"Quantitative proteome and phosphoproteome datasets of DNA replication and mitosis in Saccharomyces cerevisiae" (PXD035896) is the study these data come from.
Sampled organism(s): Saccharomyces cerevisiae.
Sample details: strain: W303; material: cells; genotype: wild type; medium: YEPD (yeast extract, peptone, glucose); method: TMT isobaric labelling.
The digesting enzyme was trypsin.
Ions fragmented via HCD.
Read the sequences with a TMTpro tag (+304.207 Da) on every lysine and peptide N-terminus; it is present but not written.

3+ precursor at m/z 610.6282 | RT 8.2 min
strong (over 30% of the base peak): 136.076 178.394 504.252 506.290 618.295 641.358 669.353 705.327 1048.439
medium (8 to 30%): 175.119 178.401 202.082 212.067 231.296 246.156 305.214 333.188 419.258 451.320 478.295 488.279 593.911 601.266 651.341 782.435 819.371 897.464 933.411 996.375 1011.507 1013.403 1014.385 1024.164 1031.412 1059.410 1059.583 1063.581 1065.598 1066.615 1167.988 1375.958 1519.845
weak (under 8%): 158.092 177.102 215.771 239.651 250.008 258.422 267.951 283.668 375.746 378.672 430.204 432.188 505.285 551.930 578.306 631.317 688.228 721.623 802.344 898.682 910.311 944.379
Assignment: NSYLDNNSNGNSAR
Confidence: 0.99
Other candidates: nothing close
PTMs: only the fixed ones
Calculated mass: 1828.8625 Da
Error: +0.2 ppm
Explained intensity: 64%
Bonds covered: 12 of 13
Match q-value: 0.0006
Protein's organism: Saccharomyces cerevisiae
Measured neutral mass: 1828.863 Da
Order taken from the database: G10-N11
Peak assignments: b2 = 506.29 | b3 = 669.35 | imm Y = 136.08 | y7 = 705.33 | y6 = 618.30 | a3 = 641.36 | y5 = 504.25 | y10 = 1048.44 | b5 = 897.46 | y1 = 175.12 | y10-NH3 = 1031.41 | y8 = 819.37 | b1 = 419.26 | y9 = 933.41 | b4 = 782.44 | y3 = 333.19 | b2-H2O = 488.28 | b6 = 1011.51 | intact tag = 305.21 | a2 = 478.30 | y2 = 246.16 | b3-H2O = 651.34 | int NS = 202.08 | y6-NH3 = 601.27 | y4-NH3 = 430.20 | y8-NH3 = 802.34 | y1-NH3 = 158.09